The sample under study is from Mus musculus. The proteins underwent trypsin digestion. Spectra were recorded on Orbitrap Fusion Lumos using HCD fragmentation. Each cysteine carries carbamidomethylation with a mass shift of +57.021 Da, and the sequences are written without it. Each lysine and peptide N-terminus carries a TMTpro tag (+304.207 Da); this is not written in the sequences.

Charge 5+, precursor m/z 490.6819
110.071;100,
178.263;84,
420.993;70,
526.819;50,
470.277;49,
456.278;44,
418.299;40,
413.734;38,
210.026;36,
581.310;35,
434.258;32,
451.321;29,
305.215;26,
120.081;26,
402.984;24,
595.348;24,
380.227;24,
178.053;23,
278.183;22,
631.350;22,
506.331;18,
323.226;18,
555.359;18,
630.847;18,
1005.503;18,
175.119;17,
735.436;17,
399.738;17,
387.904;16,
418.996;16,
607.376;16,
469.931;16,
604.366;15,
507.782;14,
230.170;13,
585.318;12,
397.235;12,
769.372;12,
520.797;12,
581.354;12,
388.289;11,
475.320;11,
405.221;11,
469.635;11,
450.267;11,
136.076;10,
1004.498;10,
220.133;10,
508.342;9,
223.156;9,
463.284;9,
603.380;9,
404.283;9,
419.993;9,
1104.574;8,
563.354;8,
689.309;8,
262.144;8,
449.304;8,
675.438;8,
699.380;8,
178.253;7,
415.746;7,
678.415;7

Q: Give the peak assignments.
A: y1 +R at 175.12 | y4++ +EYK at 450.27 | y5++ +D at 507.78 | y6++ +F at 581.31 | y7++ +V at 630.85 | y8++ +H at 699.38 | b4++ at 413.73 | b5++ +L at 470.28 | b6++ +L at 526.82 | b7++ +H at 595.35 | b7+++ at 397.24 | b4-NH3++ at 405.22 | immonium H at 110.07 | immonium F at 120.08 | immonium Y at 136.08 | tag ion at 305.22 | y7++ iso1 at 631.35

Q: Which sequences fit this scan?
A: NRNHLLHVFDEYKR
Estimated confidence: 0.99